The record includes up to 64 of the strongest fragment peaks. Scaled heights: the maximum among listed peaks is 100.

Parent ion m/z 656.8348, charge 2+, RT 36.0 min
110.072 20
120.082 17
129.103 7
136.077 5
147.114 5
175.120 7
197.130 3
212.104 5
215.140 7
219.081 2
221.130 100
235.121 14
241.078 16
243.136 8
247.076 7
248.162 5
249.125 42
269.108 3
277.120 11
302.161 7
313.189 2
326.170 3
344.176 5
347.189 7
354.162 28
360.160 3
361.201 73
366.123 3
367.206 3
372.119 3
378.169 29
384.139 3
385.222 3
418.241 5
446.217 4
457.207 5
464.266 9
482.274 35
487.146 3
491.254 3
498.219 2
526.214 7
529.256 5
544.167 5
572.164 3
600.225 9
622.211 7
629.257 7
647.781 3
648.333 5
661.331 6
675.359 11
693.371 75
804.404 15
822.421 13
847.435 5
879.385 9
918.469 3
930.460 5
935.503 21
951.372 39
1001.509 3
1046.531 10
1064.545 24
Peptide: TFQ(deam)LEPNPHTK - confident
Calculated mass: 1311.6459 Da | Precursor neutral mass: 1311.655 Da | Order not shown by the fragments: T1-F2, P6-N7
Assignments:
110.072 20 imm H
120.082 17 imm F
129.103 7 y1-H2O+
136.077 5 unknown
147.114 5 y1+
175.120 7 unknown
197.130 3 unknown
212.104 5 int. PN
215.140 7 int. Q(deam)L-CO
219.081 2 unknown
221.130 100 a2+
235.121 14 int. PH
241.078 16 unknown
243.136 8 int. Q(deam)L
247.076 7 unknown
248.162 5 y2+
249.125 42 b2+
269.108 3 unknown
277.120 11 int. FQ(deam)
302.161 7 unknown
313.189 2 unknown
326.170 3 unknown
344.176 5 unknown
347.189 7 y6++
354.162 28 unknown
360.160 3 b3-H2O+
361.201 73 unknown
366.123 3 unknown
367.206 3 unknown
372.119 3 unknown
378.169 29 b3+
384.139 3 unknown
385.222 3 y3+
418.241 5 unknown
446.217 4 int. PNPH
457.207 5 unknown
464.266 9 y4-H2O+
482.274 35 y4+
487.146 3 unknown
491.254 3 b4+
498.219 2 unknown
526.214 7 unknown
529.256 5 unknown
544.167 5 unknown
572.164 3 unknown
600.225 9 unknown
622.211 7 unknown
629.257 7 unknown
647.781 3 unknown
648.333 5 unknown
661.331 6 unknown
675.359 11 y6-H2O+
693.371 75 y6+
804.404 15 y7-H2O+
822.421 13 y7+
847.435 5 unknown
879.385 9 unknown
918.469 3 y8-NH3+
930.460 5 unknown
935.503 21 y8+
951.372 39 unknown
1001.509 3 unknown
1046.531 10 y9-H2O+
1064.545 24 y9+

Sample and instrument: The sample is from Homo sapiens. Fragmentation technique: HCD.